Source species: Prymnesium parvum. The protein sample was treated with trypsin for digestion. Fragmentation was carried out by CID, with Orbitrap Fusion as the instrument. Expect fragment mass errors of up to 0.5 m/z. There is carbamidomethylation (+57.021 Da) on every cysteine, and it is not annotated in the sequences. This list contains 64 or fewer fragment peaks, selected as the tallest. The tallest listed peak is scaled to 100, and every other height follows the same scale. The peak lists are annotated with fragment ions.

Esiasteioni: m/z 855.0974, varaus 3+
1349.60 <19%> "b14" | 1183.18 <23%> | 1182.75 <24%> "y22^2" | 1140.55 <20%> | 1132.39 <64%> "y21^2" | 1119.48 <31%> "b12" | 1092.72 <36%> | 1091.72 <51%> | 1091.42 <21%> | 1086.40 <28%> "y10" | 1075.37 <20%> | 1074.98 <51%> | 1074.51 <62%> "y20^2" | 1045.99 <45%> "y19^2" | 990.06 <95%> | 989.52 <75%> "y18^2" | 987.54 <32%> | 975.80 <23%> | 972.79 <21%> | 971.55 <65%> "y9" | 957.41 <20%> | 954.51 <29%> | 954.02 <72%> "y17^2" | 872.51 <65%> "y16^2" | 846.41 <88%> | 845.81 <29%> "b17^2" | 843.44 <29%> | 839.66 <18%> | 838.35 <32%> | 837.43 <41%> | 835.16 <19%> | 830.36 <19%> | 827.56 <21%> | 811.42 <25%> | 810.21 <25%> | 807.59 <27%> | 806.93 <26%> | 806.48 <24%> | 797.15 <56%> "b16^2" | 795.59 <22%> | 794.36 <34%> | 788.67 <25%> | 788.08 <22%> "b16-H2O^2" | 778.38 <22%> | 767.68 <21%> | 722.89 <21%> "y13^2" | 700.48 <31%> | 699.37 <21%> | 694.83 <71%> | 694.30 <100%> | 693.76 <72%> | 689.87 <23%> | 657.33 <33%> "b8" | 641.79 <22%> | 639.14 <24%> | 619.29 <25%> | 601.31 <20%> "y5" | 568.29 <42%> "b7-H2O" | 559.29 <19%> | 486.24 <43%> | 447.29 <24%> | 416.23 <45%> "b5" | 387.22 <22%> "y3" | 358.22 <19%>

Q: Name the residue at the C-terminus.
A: Arginine (R).

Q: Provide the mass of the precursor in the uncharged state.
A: Applying (m/z − 1.00728) × 3 yields 2562.270 Da.

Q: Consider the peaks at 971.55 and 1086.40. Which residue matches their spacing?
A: The spacing of 114.85 matches aspartate (D), whose residue mass is 115.03.

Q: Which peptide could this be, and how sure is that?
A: AGATDGIAYSLVTEKDPDSAVDLVR
Confidence: confident

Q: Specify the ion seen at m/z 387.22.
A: m/z 387.22: y3, the last 3 residues (LVR), charge 1+.